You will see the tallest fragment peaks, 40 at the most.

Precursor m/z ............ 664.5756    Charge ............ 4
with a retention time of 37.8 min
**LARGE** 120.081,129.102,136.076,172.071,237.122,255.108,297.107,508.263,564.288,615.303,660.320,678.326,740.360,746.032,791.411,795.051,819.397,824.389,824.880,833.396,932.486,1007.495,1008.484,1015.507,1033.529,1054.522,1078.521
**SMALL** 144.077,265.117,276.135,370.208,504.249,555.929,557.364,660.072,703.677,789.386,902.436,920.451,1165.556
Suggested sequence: NGTFQNSLKPSTQSSASELNGHHTL
Conf.: near certain
Modifications: none
Mass error: +1.8 ppm
Backbone bonds with an ion: 13 of 24
Organism: Homo sapiens
Measured neutral mass: 2654.273 Da
Residues the ladder does not order: N1-G2, N6-K9, P10-S14, G21-H22, H23-L25
Marked peaks: imm(F) at 120.081, a2 at 144.077, b2 at 172.071, b3-H2O at 255.108, int(FQ) at 276.135, y3 at 370.208, y9^2+ at 504.249, y16^3+ at 555.929, y5 at 564.288, p-H2O^4+ at 660.072, p-NH3^4+ at 660.320, y6 at 678.326, y21^3+ at 746.032, b15^2+ at 789.386, y7 at 791.411, y22^3+ at 795.051, y16-H2O^2+ at 824.389, y16-NH3^2+ at 824.880, y16^2+ at 833.396, y8-H2O at 902.436, y8 at 920.451, y9 at 1007.495, y20^2+ at 1054.522, y10 at 1078.521, y11 at 1165.556

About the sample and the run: The sample was prepared from Homo sapiens. The method of fragmentation was HCD.